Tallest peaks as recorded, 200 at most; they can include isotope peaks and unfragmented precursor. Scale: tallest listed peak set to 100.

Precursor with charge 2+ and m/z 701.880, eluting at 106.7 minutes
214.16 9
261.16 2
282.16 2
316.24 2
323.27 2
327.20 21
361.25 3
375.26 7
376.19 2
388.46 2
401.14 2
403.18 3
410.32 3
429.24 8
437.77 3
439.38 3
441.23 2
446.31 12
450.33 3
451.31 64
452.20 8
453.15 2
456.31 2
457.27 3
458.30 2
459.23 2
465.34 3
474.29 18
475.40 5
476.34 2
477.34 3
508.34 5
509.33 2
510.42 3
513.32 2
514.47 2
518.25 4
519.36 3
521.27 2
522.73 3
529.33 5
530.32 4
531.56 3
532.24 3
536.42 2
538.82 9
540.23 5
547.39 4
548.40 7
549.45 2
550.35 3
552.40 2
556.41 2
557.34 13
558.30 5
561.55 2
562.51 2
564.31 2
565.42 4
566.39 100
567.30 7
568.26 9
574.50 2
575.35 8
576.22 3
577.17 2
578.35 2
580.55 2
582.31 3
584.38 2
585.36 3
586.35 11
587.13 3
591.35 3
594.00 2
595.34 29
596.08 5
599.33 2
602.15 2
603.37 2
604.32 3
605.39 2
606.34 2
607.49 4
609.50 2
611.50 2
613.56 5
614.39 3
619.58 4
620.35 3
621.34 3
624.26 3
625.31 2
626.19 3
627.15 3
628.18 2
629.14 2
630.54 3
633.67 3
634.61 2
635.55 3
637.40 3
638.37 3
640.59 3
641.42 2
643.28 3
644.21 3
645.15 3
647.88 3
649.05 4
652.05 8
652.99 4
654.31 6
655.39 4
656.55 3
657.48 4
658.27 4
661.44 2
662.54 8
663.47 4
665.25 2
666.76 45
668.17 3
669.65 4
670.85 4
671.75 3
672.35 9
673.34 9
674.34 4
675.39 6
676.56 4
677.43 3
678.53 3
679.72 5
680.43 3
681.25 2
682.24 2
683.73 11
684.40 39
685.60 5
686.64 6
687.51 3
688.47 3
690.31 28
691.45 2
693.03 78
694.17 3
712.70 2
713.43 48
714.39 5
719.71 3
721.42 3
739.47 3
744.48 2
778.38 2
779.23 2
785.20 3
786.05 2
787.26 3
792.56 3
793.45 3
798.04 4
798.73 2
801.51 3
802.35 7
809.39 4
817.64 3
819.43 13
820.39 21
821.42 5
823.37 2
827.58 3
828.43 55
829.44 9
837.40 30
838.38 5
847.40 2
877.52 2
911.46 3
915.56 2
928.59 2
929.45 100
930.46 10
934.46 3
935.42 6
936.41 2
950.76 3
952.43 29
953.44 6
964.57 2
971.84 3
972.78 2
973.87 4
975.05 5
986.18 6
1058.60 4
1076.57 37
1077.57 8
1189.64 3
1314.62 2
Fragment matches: 929.45 is y5, 566.39 is y2, 693.03 is precursor-H2O++, 451.31 is y1, 828.43 is y4, 713.43 is y3, 1076.57 is y6, 837.40 is b7, 595.34 is y7++, 952.43 is b8, 690.31 is b6, 327.20 is b3, 820.39 is b7-NH3, 474.29 is b4, 819.43 is b7-H2O, 557.34 is b5-H2O, 446.31 is a4, 586.35 is y7-H2O++, 930.46 is y5 isotope, 538.82 is y6++, 214.16 is b2, 829.44 is y4 isotope, 672.35 is b6-H2O, 575.35 is b5, 452.20 is y1 isotope, 1077.57 is y6 isotope, 567.30 is y2 isotope, 935.42 is b8-NH3, 953.44 is b8 isotope, 838.38 is b7 isotope, 475.40 is b4 isotope, 714.39 is y3 isotope, 821.42 is b7-NH3 isotope, 934.46 is b8-H2O, 1189.64 is y7, 457.27 is b4-NH3, 576.22 is b5 isotope, 911.46 is y5-H2O, 936.41 is b8-NH3 isotope, 691.45 is b6 isotope
Candidate: VNLFTDFDK(+304.21)
Certainty: 99%
Modified residues: a TMTpro tag on K9; Molecular formula: C59[13C]7H100N12[15N]2O19; Protein: Eukaryotic translation initiation factor 3 subunit B (EIF3B, P55884)

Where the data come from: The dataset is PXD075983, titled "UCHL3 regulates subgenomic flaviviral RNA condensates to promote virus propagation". Sample organism: Homo sapiens. The sample: strain: HEK293; material: streptavidin pulldown of cell lysate; extract: biotinylated proteins (BASU proximity labelling, streptavidin enrichment); mixed conditions: ZIKV sfRNA-BoxB or control RNA motif, Zika virus or mock infection. Digestion enzyme: trypsin. The peptide ions were fragmented by CID; the mass spectrometer was Q Exactive HF. Fragment masses are of low resolution, good to about 0.5 m/z.